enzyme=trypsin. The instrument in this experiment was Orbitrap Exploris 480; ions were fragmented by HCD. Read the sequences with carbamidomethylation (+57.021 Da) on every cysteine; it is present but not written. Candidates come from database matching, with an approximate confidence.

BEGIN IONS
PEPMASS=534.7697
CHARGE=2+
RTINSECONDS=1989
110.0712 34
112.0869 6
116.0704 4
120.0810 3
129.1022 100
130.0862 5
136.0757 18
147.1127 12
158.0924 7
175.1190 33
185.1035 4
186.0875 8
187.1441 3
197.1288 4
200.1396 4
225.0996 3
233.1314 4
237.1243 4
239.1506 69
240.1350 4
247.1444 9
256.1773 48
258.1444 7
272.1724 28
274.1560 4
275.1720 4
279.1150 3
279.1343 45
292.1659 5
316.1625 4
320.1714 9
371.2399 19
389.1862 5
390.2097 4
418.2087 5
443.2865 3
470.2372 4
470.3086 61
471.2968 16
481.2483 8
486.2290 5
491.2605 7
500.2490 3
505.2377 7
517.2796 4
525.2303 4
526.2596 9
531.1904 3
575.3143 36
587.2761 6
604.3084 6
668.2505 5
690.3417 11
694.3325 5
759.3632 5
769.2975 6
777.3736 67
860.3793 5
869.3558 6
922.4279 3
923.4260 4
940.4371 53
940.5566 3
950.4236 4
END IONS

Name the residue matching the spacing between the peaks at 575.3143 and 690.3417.
The distance between the peaks is 115.0274, which fits the residue mass of aspartate (D), 115.0269.

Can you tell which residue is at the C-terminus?
The residue is arginine (R).

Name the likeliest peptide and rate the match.
KYSDGTIER
Posterior probability: 0.99

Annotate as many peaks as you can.
112.0869 → immonium R-NH3
136.0757 → immonium Y
158.0924 → y1-NH3
175.1190 → y1
274.1560 → b2-H2O
292.1659 → b2
389.1862 → y7²⁺
526.2596 → precursor-NH3²⁺
575.3143 → y5
690.3417 → y6
759.3632 → y7-H2O
777.3736 → y7
922.4279 → y8-H2O
940.4371 → y8

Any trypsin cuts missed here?
1 (after K1).

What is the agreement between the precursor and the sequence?
Theory gives m/z 534.7696; the error is then +0.1 ppm.

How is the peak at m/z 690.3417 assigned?
m/z 690.3417 is assigned as y6, that is, the last 6 residues (DGTIER), charge 1+.

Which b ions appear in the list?
b2.